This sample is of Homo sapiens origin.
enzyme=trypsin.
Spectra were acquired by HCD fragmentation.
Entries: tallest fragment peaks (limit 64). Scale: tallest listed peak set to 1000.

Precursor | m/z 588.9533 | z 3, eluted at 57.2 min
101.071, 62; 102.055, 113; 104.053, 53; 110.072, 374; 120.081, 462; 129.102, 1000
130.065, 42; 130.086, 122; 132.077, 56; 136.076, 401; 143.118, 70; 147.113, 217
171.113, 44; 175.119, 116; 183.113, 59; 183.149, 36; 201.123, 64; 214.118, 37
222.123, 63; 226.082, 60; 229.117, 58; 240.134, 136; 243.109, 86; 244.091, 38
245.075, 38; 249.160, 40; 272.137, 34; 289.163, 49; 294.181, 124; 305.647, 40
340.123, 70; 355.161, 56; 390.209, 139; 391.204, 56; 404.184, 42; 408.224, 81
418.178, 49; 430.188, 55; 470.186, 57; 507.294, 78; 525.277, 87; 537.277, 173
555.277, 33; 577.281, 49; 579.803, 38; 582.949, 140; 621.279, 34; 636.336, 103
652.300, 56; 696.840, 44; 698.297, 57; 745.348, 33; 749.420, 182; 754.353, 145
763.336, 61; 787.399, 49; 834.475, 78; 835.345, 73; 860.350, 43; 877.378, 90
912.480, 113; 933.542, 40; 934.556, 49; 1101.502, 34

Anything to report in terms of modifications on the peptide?
Nope.

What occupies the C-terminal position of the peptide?
That is lysine (K).

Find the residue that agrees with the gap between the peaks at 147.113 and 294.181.
Here the gap is 147.068, a match for phenylalanine (F) with its residue mass of 147.068.

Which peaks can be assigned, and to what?
102.06 a1; 110.07 immonium H; 120.08 immonium F; 129.10 y1-H2O; 130.09 y1-NH3; 136.08 immonium Y; 147.11 y1; 201.12 internal-DI-CO; 214.12 internal-VN; 229.12 internal-DI; 240.13 b2-H2O; 294.18 y2; 355.16 b3-H2O; 391.20 y3-NH3; 408.22 y3; 418.18 b7-H2O++; 470.19 b4-H2O; 507.29 y4; 525.28 y8++; 582.95 p-H2O+++; 621.28 b10-NH3++; 636.34 y5; 696.84 y11++; 698.30 b6-H2O; 745.35 y12-H2O++; 749.42 y6; 754.35 y12++; 835.35 b7-H2O; 912.48 y7

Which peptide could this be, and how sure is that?
EKDDIDHYLEVNFK, almost certain

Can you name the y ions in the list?
y1, y2, y3, y4, y5, y6, y7, y8, y11 and y12.

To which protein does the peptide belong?
Tetratricopeptide repeat protein 29 (TTC29, Q8NA56), residues 37 to 50.